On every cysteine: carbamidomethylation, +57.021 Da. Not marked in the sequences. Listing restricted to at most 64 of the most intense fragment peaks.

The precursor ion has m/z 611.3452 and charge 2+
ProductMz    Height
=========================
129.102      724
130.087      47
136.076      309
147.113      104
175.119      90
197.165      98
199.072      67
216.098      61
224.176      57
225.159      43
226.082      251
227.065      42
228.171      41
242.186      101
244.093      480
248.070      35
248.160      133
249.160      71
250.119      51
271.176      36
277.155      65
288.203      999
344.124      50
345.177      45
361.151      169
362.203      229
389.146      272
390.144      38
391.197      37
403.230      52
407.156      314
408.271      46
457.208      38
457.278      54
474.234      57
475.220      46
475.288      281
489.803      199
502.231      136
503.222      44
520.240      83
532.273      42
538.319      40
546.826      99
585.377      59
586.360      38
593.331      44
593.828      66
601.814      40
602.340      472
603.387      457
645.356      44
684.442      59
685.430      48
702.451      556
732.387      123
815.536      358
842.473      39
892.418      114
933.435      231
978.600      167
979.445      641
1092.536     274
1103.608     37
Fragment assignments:
y1	147.11
y2	248.16
y3	362.20
y4	475.29
y5	603.39
y6	702.45
y7	815.54
y7 2+	408.27
y8	978.60
y8 2+	489.80
y9 2+	546.83
b2	244.09
b3	407.16
b4	520.24
y1-H2O	129.10
y1-NH3	130.09
y3-NH3	345.18
y4-H2O	457.28
y5-H2O	585.38
y5-NH3	586.36
y6-H2O	684.44
y6-NH3	685.43
b2-H2O	226.08
b2-NH3	227.07
b3-H2O	389.15
b4-H2O	502.23
b7-H2O	842.47
a2	216.10
precursor-H2O 2+	602.34
int. VK	228.17
int. KI	242.19
int. YL-CO	249.16
int. YL	277.16
int. NYL	391.20
immonium Y	136.08
Sequence: ENYLVKINTK
Reliability: 99%
Modified residues: none | Chemical formula: C55H92N14O17 | Bonds covered: 9 of 9

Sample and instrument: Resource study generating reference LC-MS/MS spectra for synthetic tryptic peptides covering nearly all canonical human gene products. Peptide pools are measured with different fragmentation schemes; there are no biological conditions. The sample: run type: standard. Fragmentation | HCD. No biological sample was used; the peptides were synthesised.